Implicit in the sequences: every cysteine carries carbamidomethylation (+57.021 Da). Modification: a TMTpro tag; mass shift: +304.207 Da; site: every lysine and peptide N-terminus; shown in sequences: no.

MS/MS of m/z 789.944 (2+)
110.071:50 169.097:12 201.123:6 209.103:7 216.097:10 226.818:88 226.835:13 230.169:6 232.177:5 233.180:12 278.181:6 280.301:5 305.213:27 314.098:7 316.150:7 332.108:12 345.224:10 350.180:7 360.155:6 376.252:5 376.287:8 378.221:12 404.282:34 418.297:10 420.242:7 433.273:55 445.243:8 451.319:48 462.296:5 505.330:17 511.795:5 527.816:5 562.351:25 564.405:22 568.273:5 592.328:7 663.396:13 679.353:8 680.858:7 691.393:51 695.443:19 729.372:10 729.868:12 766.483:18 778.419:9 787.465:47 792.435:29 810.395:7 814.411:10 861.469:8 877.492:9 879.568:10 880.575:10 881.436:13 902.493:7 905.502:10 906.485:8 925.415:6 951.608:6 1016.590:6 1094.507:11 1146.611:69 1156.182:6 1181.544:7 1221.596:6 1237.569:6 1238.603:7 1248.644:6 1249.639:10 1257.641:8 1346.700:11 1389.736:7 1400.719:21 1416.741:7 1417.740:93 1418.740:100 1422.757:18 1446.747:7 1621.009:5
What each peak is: 345.224 [y3 +IGR], 787.465 [y7], 902.493 [y8 +D], 1146.611 [y10 +PF], 433.273 [b1 +Q], 905.502 [b5], 305.213 [whole tag]
Top hit: QPFDLLSEIGR
P(correct): 98%
Modified residues: only the fixed ones; Share of listed intensity explained: 17%; Bond coverage: 5 of 10
Probably co-isolated: VTGETNTDDLSPAPDAWSRPDIPLHALAMLK/5 at m/z 788.82, with 451.319 [y1], 505.330 [b2], 562.351 [b3], 564.405 [y2], 691.393 [b4], 695.443 [y3], 766.483 [y4], 879.568 [y5], 906.485 [b6]

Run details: Proteins were digested with trypsin. Which instrument? Orbitrap Fusion Lumos.